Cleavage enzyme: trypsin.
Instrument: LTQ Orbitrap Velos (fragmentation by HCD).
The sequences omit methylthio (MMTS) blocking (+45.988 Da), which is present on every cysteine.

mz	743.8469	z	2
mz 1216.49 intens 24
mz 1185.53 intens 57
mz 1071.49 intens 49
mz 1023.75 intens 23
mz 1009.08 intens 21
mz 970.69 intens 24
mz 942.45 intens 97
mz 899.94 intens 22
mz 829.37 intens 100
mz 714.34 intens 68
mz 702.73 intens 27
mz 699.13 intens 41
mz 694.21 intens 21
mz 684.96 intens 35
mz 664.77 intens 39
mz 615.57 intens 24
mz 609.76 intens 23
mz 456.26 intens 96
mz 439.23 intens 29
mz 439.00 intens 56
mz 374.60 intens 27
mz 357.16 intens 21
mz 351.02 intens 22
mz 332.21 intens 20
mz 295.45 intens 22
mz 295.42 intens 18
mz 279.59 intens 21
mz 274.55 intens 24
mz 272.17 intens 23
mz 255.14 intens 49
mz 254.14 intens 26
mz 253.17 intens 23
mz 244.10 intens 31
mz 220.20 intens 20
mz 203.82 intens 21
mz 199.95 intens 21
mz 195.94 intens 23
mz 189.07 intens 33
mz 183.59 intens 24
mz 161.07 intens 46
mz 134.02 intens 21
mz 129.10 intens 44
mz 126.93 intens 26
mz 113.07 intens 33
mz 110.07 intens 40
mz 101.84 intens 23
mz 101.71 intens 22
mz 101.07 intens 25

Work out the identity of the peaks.
272.17 is y2, 456.26 is y4, 714.34 is y6, 829.37 is y7, 942.45 is y8, 1071.49 is y9, 1185.53 is y10, 189.07 is b2, 255.14 is y2-NH3, 439.23 is y4-NH3, 161.07 is a2

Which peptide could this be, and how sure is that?
  GMLNELDEEPSPR	99%